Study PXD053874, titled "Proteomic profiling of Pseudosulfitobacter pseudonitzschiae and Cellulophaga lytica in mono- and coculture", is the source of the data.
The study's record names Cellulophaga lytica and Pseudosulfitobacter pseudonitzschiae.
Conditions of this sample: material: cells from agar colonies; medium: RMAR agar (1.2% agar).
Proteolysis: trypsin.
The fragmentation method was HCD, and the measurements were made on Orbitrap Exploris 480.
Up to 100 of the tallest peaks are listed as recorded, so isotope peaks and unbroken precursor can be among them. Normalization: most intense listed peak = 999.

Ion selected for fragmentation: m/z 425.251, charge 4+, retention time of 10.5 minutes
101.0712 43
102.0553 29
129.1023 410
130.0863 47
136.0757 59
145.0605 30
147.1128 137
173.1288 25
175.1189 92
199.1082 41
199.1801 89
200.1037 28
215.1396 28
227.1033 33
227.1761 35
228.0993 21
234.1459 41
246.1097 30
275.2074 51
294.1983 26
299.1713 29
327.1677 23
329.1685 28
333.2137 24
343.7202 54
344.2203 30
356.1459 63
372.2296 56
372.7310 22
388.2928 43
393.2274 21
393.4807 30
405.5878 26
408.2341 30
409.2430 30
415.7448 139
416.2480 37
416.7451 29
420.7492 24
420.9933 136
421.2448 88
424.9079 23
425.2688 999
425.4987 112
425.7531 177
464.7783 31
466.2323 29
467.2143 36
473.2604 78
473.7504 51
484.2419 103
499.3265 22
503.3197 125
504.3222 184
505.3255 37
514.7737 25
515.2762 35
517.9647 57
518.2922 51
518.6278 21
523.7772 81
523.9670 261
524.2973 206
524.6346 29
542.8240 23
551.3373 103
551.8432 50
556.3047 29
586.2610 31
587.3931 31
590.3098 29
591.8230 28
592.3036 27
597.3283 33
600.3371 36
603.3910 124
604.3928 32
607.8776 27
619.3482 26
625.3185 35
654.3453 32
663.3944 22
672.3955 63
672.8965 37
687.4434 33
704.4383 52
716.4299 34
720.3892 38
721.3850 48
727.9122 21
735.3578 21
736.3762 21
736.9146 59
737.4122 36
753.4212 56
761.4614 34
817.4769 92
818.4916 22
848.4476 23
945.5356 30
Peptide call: KPEEIGVKTEAQIKK
Reliability: 0.99
Monoisotopic mass: 1696.9723 Da; Source protein: Gliding motility associated protein GldN (Celly_0756, F0RCB1); Protein positions: 31-45; Measured neutral mass: 1696.975 Da; Order not shown by the fragments: none
Assigned peaks: 101.0712 Q immonium, 102.0553 E immonium, 129.1023 y1-H2O, 130.0863 y1-NH3, 147.1128 y1, 275.2074 y2, 294.1983 y5^2+, 356.1459 internal PEE, 388.2928 y3, 393.2274 y14^4+, 393.4807 y14^4+ isotope, 405.5878 y11^3+, 409.2430 y7^2+, 420.7492 p-H2O^4+, 420.9933 p-NH3^4+, 421.2448 p-NH3^4+ isotope, 464.7783 y8-NH3^2+, 466.2323 b4-H2O, 467.2143 b4-NH3, 484.2419 b4, 499.3265 y4-NH3, 517.9647 b14^3+, 523.9670 y14^3+, 524.2973 y14^3+ isotope, 524.6346 y14^3+ 2nd isotope, 542.8240 y10-NH3^2+, 551.3373 y10^2+, 551.8432 y10^2+ isotope, 556.3047 b10^2+, 587.3931 y5, 591.8230 b11^2+, 597.3283 b5, 607.8776 y11^2+, 625.3185 internal PEEIGV, 654.3453 b6, 663.3944 y12-H2O^2+, 672.3955 y12^2+, 672.8965 y12^2+ isotope, 716.4299 y6, 727.9122 y13-H2O^2+, 736.9146 y13^2+, 737.4122 y13^2+ isotope, 753.4212 b7, 817.4769 y7